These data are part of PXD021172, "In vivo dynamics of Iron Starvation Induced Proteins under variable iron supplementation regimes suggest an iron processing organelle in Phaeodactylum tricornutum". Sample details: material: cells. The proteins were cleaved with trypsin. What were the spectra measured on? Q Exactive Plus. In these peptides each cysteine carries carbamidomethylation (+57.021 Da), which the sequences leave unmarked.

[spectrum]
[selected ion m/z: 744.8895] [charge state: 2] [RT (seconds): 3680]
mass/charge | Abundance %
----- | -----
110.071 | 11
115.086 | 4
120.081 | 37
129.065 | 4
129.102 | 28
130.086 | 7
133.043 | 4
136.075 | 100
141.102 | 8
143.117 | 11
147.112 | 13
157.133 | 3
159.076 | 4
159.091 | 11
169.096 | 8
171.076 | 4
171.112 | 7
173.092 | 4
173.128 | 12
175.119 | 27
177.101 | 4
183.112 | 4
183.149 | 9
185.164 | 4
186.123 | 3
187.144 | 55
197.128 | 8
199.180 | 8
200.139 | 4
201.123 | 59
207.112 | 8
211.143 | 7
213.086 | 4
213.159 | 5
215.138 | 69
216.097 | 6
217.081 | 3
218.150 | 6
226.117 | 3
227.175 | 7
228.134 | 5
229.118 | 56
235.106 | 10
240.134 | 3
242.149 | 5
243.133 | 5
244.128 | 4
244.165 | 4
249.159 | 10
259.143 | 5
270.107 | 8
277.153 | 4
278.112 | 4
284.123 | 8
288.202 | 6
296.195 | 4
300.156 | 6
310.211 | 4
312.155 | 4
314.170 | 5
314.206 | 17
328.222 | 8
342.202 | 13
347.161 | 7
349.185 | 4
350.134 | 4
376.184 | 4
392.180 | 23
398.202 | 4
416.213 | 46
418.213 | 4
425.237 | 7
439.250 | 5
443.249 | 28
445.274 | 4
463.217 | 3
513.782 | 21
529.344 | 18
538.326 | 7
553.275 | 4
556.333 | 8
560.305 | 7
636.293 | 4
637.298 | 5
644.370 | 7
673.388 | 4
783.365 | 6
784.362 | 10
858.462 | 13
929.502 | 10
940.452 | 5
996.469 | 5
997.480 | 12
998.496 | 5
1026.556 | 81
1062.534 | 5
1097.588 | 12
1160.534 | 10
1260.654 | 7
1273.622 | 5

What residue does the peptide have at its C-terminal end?
The residue is arginine (R).

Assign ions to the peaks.
136.075 Y immonium, 1026.556 y9, 201.123 a2, 229.118 b2, 175.119 y1, 392.180 b3, 513.782 y9 2+, 529.344 y4, 858.462 y7, 1097.588 y10, 929.502 y8, 284.123 int PAD, 1260.654 y11, 644.370 y5, 288.202 y2, 463.217 b4, 240.134 int APA

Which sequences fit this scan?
{"DIYAPADVDQIIR": "99%"}

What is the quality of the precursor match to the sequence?
Error in ppm: +1.6 (calculated m/z 744.8883).

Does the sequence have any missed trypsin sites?
No site was missed.